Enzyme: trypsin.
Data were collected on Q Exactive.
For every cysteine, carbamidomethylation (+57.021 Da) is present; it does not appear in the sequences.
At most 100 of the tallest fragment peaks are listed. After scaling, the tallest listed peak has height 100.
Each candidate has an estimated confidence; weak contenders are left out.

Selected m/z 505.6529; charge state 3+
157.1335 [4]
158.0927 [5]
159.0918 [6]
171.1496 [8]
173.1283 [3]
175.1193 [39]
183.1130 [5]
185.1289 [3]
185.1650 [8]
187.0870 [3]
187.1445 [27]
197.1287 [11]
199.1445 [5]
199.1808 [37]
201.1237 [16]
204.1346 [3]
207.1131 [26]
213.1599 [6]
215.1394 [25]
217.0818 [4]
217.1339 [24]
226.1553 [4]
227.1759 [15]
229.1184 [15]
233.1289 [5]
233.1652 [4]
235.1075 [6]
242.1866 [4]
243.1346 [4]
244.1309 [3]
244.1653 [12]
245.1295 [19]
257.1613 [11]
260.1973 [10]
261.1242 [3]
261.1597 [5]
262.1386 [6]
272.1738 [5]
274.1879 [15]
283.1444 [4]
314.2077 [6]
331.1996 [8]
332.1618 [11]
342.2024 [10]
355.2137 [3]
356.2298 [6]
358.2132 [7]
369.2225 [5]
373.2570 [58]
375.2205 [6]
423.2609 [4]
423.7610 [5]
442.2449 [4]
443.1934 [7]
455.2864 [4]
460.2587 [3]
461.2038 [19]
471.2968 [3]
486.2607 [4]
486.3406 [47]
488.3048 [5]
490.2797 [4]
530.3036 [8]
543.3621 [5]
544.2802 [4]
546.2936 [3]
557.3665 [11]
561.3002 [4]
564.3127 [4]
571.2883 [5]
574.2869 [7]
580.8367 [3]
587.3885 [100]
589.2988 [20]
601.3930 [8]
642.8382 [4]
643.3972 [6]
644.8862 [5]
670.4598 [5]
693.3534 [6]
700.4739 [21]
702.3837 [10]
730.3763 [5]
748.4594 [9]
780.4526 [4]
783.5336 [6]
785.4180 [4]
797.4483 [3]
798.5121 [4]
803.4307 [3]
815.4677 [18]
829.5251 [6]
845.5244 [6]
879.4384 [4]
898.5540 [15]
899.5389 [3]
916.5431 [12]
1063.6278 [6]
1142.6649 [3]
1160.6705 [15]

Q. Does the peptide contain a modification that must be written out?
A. No modifications to list.

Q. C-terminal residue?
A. Arginine, written R.

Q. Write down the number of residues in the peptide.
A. Length: 13 residues.

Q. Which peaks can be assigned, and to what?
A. y1 175.1193; y2 274.1879; y3 373.2570; y4 486.3406; y5 587.3885; y6 700.4739; y8 916.5431; y10 1160.6705; y10++ 580.8367; y11++ 644.8862; b2 227.1759; b7 815.4677; y1-NH3 158.0927; y2-NH3 257.1613; y3-NH3 356.2298; a2 199.1808; internal-VV-CO 171.1496; internal-IV-CO 185.1650; internal-IT-CO 187.1445; internal-IT-H2O 197.1287; internal-VV 199.1445; internal-FS-CO 207.1131; internal-IV 213.1599; internal-IT 215.1394; internal-SE 217.0818; internal-PF-CO 217.1339; internal-KP 226.1553; internal-FS 235.1075; internal-IK 242.1866; internal-EI 243.1346; internal-PF 245.1295; internal-TIV 314.2077; internal-PFS 332.1618; internal-KPFS 460.2587; internal-PFSE 461.2038; internal-PFSEI 574.2869

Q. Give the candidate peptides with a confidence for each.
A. IIKPFSEITIVVR, probability 0.99

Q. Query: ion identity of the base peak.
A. m/z 587.3885 is labelled y5, which refers to the last 5 residues (TIVVR), charge 1+.